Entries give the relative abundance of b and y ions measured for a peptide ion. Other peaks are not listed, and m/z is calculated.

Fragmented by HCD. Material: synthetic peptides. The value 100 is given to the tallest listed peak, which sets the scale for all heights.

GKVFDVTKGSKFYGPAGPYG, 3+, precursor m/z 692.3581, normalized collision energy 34
186.1237	100	b2+
239.1026	28	y2+
285.1921	52	b3+
336.1554	69	y3+
393.1768	24	y4+
432.2605	14	b4+
464.2140	2	y5+
510.2797	1	b10++
547.2875	19	b5+
561.2667	10	y6+
574.3271	2	b11++
618.2882	7	y7+
646.3559	14	b6+
647.8613	2	b12++
664.8353	3	y13++
729.3930	8	b13++
747.4036	9	b7+
757.9037	13	b14++
781.3515	3	y8+
806.4301	4	b15++
822.4069	2	y16++
841.9487	4	b16++
870.4594	27	b17++
875.4985	4	b8+
945.4753	2	y18++
1019.5520	3	b10+
1200.5684	5	y12+
1328.6633	2	y13+
1429.7111	2	y14+

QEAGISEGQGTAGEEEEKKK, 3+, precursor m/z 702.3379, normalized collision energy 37
147.1128	34	y1+
258.1085	50	b2+
275.2078	52	y2+
329.1456	17	b3+
386.1670	12	b4+
403.3027	31	y3+
488.7509	11	y8++
499.2511	11	b5+
524.2695	11	y9++
532.3453	28	y4+
586.2831	13	b6+
603.3041	19	y11++
661.3879	23	y5+
695.8441	50	y13++
760.3654	17	y14++
790.4305	28	y6+
803.8814	43	y15++
888.9341	11	y17++
919.4731	24	y7+
976.4946	100	y8+
1047.5317	82	y9+
1148.5793	32	y10+
1205.6008	73	y11+
1390.6809	18	y13+

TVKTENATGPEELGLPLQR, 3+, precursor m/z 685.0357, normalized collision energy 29
175.1190	11	y1+
201.1234	9	b2+
257.1608	15	y4++
303.1775	4	y2+
313.7029	2	y5++
329.2183	2	b3+
337.1794	1	b6++
372.6980	1	b7++
416.2616	4	y3+
430.2660	1	b4+
451.7325	2	b9++
513.3143	81	y4+
559.3086	3	b5+
564.7802	6	b11++
576.3246	11	y10++
604.8353	3	y11++
626.3984	15	y5+
629.3015	9	b12++
673.3515	4	b6+
683.4199	100	y6+
685.8436	35	b13++
714.3542	9	b14++
744.3887	8	b7+
770.8963	1	b15++
796.5040	22	y7+
812.4205	4	y15++
845.4363	9	b8+
902.4578	10	b9+
925.5466	10	y8+
926.9918	2	y17++
1054.5891	4	y9+
1128.5531	3	b11+
1151.6418	2	y10+
1208.6633	3	y11+
1257.5957	6	b12+
1427.7013	2	b14+

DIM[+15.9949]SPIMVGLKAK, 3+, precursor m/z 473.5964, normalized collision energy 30
147.1128	34	y1+
218.1499	20	y2+
229.1183	72	b2+
258.6788	6	y5++
308.2130	7	y6++
346.2449	7	y3+
376.1537	21	b3+
459.3289	7	y4+
463.1857	7	b4+
478.8017	50	y9++
516.3504	100	y5+
522.3177	45	y10++
595.8354	61	y11++
615.4188	86	y6+
673.3225	16	b6+
746.4593	86	y7+
804.3630	5	b7+
859.5434	19	y8+
956.5961	54	y9+

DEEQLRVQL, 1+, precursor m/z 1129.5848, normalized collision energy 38
245.0768	100	b2+
260.1605	9	y2+
359.2289	5	y3+
374.1194	93	b3+
502.1780	83	b4+
515.3300	25	y4+
615.2620	35	b5+
628.4141	10	y5+
756.4727	44	y6+
771.3632	65	b6+
870.4316	14	b7+
885.5153	42	y7+
998.4902	14	b8+
1014.5579	89	y8+